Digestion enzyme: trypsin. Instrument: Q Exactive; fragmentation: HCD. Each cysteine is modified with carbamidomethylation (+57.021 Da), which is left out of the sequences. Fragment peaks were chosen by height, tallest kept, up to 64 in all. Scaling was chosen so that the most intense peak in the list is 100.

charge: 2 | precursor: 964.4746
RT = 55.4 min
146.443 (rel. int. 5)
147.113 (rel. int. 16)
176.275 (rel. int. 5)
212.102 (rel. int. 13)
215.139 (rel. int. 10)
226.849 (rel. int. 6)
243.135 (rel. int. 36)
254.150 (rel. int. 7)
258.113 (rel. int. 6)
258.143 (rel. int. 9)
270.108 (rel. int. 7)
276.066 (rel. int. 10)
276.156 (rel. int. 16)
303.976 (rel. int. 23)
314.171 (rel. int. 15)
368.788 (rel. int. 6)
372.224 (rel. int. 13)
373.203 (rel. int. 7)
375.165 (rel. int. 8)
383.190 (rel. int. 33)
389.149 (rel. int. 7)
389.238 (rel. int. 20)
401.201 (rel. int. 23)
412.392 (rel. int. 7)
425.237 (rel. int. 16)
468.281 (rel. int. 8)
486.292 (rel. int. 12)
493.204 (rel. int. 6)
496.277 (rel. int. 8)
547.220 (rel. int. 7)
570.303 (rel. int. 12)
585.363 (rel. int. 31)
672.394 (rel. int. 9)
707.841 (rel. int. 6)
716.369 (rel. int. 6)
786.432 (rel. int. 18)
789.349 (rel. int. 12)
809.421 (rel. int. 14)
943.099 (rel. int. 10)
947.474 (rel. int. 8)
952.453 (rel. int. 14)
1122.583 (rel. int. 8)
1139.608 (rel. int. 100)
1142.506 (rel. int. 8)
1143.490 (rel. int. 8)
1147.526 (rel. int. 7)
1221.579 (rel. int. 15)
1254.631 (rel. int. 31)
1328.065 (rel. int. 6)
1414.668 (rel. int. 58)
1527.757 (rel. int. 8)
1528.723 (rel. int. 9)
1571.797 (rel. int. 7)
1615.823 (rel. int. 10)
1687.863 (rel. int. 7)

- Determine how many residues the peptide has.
  Length: 17 residues.

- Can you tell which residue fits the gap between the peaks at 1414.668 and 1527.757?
  Gap of 113.089 observed, consistent with residue mass 113.084 for leucine or isoleucine (L/I).

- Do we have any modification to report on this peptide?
  None.

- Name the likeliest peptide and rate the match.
  LEASICDPQQNSPVLEK (99%)

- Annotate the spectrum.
  * 147.113 = y1
* 215.139 = a2
* 243.135 = b2
* 258.143 = y2-H2O
* 276.066 = CD internal
* 276.156 = y2
* 314.171 = b3
* 383.190 = b4-H2O
* 389.149 = ICD internal
* 389.238 = y3
* 401.201 = b4
* 496.277 = b5-H2O
* 570.303 = y10++
* 585.363 = y5
* 672.394 = y6
* 707.841 = y12++
* 786.432 = y7
* 789.349 = b7
* 1122.583 = y10-NH3
* 1139.608 = y10
* 1142.506 = b10
* 1254.631 = y11
* 1414.668 = y12
* 1527.757 = y13

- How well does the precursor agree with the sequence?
  We calculate m/z 964.4751, so the error is -0.5 ppm.